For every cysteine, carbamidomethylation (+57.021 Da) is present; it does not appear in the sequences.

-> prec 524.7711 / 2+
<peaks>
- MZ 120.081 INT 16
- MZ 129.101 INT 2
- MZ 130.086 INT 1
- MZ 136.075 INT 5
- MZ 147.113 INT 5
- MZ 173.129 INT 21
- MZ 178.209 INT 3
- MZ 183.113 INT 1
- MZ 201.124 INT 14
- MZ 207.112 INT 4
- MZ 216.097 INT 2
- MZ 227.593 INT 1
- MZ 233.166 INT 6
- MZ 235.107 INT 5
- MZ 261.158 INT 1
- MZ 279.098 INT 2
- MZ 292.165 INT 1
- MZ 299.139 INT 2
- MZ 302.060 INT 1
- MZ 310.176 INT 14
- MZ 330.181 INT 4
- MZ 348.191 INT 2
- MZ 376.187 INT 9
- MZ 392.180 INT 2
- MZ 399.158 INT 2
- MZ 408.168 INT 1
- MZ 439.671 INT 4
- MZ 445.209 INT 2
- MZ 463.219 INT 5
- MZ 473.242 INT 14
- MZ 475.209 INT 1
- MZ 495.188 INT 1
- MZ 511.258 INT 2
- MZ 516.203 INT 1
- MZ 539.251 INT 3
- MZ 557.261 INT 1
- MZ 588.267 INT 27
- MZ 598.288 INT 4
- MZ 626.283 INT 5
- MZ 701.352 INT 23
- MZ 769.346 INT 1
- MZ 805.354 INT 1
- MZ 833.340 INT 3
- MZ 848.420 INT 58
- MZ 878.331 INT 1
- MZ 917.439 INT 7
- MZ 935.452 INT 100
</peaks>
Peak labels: 147.113 y1 +K, 310.176 y2 +Y, 473.242 y3 +Y, 588.267 y4 +D, 701.352 y5 +I, 848.420 y6 +F, 935.452 y7 +S, 201.124 b2 +IS, 348.191 b3 +F, 129.101 y1-H2O, 130.086 y1-NH3, 292.165 y2-H2O, 917.439 y7-H2O, 183.113 b2-H2O, 330.181 b3-H2O, 173.129 a2, 207.112 internal SF-CO, 233.166 internal FI-CO, 235.107 internal SF, 261.158 internal FI, 279.098 internal DY, 376.187 internal FID, 392.180 internal IDY, 463.219 internal SFID, 539.251 internal FIDY, 120.081 Imm-F, 136.075 Imm-Y
Top candidate: ISFIDYYK
ID confidence: high, 99%
Could also be: none found
Modifications: none | Theoretical neutral mass: 1047.5277 Da | Precursor mass error: -0.0 ppm | Explained intensity: 90% | Backbone bonds with an ion: 7 of 7 | Organism: Trichoplusia ni | Measured neutral mass: 1047.528 Da

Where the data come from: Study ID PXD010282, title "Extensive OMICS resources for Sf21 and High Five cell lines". Organisms in this study: Spodoptera frugiperda and Trichoplusia ni. Conditions of this sample: strain: High Five; material: cells; extract: tryptic peptides, high pH reversed-phase prefractionated; method: MaxQuant Andromeda peak list, HCD FTMS. The enzyme used for digestion was trypsin. Fragment peaks have been charge-reduced to 1+ wherever their charge could be determined.